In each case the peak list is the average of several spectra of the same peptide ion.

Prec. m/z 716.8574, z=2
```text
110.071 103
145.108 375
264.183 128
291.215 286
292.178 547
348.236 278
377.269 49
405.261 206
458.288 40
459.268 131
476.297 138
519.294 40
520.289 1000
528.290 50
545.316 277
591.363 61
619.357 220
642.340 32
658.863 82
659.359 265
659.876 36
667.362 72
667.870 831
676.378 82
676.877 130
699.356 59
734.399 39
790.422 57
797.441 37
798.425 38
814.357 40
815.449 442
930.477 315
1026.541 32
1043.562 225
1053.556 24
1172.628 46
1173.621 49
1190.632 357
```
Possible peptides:
#1 [+144.1021]-FIDVGNS[+79.9663]QGK[+144.1021] (0.99)
Elemental formula: C54[13C]6H98N15[15N]2O21P
Calculated mass: 1431.7003 Da
Bond coverage: 9 of 9
Peak annotations: 145.11 = tag ion | 264.18 = a1 | 291.22 = y1 | 292.18 = b1 | 348.24 = y2 | 377.27 = a2 | 405.26 = b2 | 458.29 = y3-H2O | 459.27 = y3-NH3 | 476.30 = y3 | 520.29 = b3 | 545.32 = y4-H3PO4 | 591.36 = a4 | 619.36 = b4 | 659.36 = y5-H3PO4 | 667.87 = p-H3PO4²⁺ | 676.38 = b5 | 790.42 = b6 | 814.36 = y6 | 815.45 = y7-H3PO4 | 930.48 = y8-H3PO4 | 1043.56 = y9-H3PO4

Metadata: The analysed material came from Plasmodium falciparum. Fragment ions were generated by HCD.